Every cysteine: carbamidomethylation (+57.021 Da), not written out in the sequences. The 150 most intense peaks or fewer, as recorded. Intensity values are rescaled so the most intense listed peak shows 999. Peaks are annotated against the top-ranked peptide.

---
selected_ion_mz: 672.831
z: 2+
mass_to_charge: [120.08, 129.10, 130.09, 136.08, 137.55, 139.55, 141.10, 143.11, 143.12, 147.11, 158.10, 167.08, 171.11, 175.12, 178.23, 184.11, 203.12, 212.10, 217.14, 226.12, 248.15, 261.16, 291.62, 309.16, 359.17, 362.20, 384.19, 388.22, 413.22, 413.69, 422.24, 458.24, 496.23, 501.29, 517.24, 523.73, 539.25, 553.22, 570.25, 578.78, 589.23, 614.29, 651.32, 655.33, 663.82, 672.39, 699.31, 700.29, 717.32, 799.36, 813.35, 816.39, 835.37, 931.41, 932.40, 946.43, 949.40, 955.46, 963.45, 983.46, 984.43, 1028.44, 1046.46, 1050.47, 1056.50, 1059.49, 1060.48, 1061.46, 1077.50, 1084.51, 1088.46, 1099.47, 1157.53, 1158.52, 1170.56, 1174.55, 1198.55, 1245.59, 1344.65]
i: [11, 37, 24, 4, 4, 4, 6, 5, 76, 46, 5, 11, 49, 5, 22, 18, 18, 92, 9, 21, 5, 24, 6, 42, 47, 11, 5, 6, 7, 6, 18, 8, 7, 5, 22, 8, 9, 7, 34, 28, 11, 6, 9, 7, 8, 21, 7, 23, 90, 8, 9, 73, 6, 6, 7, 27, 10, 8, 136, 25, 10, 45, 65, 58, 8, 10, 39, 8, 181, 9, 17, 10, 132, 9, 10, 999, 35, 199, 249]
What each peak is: 147.11 is y1 +K; 261.16 is y2 +N; 362.20 is y3 +T; 570.25 is y5 +GE[+21.9819]; 717.32 is y6 +F; 816.39 is y7 +V; 963.45 is y8 +F; 1077.50 is y9 +N; 539.25 is y9++; 1174.55 is y10 +P; 1245.59 is y11 +A; 171.11 is b2 +VA; 983.46 is b9; 1084.51 is b10 +T; 1198.55 is b11 +N; 129.10 is y1-H2O; 130.09 is y1-NH3; 553.22 is y5-NH3; 699.31 is y6-H2O; 700.29 is y6-NH3; 799.36 is y7-NH3; 946.43 is y8-NH3; 1059.49 is y9-H2O; 1060.48 is y9-NH3; 1157.53 is y10-NH3; 578.78 is y10-H2O++; 614.29 is y11-H2O++; 143.12 is a2; 955.46 is a9; 1170.56 is a11; 1344.65 is prec; 184.11 is internal PN-CO; 212.10 is internal PN; 359.17 is internal PNF; 120.08 is immonium F
Likeliest peptide: VAPNFVFGETNK + a sodium ion in place of a proton (+21.982 Da) (site open)
Probability correct: 90%
Other contenders: none close

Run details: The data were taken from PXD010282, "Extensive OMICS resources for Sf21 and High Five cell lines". The study's record names Spodoptera frugiperda and Trichoplusia ni. Sample details: strain: High Five; material: cells; extract: tryptic peptides, high pH reversed-phase prefractionated; method: MaxQuant Andromeda peak list, HCD FTMS. Proteolytic enzyme: trypsin. Where isotope peaks gave a fragment's charge, it was converted to its singly charged m/z.